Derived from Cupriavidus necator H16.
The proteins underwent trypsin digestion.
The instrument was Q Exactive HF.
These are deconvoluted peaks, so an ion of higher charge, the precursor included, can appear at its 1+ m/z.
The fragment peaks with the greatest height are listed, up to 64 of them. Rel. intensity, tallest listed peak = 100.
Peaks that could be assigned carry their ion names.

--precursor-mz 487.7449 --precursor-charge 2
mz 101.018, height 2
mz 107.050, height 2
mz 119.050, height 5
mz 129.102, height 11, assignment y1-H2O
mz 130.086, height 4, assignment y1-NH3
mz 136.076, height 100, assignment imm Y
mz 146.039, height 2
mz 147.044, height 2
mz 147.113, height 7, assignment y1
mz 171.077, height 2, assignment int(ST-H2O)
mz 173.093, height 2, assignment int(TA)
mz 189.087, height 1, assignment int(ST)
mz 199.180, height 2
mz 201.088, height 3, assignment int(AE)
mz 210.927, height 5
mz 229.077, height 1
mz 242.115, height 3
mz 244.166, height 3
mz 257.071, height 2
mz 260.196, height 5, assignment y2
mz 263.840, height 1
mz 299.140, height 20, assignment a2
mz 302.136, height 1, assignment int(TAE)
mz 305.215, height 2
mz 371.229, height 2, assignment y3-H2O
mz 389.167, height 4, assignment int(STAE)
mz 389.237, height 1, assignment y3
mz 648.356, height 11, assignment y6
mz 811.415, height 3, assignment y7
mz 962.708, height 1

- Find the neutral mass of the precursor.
  973.475 Da, calculated as (m/z − 1.00728) × 2.

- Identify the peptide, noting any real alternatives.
  YYSTAELK (99%)

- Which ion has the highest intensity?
  Ion imm Y is the peak at m/z 136.076: the immonium ion of tyrosine.

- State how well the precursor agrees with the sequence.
  m/z calculated: 487.7451. Resulting error: -0.4 ppm.